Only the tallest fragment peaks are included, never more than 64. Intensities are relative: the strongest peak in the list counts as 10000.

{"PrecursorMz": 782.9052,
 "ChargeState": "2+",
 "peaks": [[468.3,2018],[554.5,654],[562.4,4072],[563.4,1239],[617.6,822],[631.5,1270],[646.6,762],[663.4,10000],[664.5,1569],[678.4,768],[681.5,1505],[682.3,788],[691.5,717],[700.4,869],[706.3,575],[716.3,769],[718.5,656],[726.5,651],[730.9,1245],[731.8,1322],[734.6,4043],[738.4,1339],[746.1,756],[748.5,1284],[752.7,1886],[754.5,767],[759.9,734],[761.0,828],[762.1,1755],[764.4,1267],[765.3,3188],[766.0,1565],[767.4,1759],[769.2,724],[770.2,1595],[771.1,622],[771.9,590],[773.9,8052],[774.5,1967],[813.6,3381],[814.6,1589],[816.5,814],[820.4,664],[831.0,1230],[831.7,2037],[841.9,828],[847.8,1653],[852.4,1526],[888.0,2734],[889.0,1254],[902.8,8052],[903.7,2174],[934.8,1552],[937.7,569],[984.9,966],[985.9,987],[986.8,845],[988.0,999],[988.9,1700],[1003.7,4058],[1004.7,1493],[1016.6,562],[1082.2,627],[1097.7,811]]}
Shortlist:
1. [Acetyl]-AIQLYSLATPNGM[Oxidation]K (99%)
Modifications: acetylation on the N-terminus and oxidation on M13
Calculated mass: 1563.7967 Da
Backbone bonds with an ion: 7 of 13
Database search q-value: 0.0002
Observed mass: 1563.796 Da
Matched peaks: 562.4 y5, 563.4 y5 13C, 631.5 b5, 646.6 y6-NH3, 663.4 y6, 664.5 y6 13C, 718.5 b6, 726.5 y13(2+), 734.6 y7, 773.9 precursor-H2O(2+), 813.6 b7-H2O, 831.7 b7, 847.8 y8, 902.8 b8, 903.7 b8 13C, 934.8 y9, 1003.7 b9, 1004.7 b9 13C, 1097.7 y10

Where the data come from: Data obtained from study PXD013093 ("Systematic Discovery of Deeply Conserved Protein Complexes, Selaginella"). The sample is from Selaginella moellendorffii. Experimental condition: run type: fraction series; material: green tissue; extract: native protein extract, size exclusion chromatography; fraction: SEC fraction 03. The sample was digested using trypsin. Acquisition instrument: Orbitrap Fusion Lumos. Fragment tolerance: 0.5 m/z.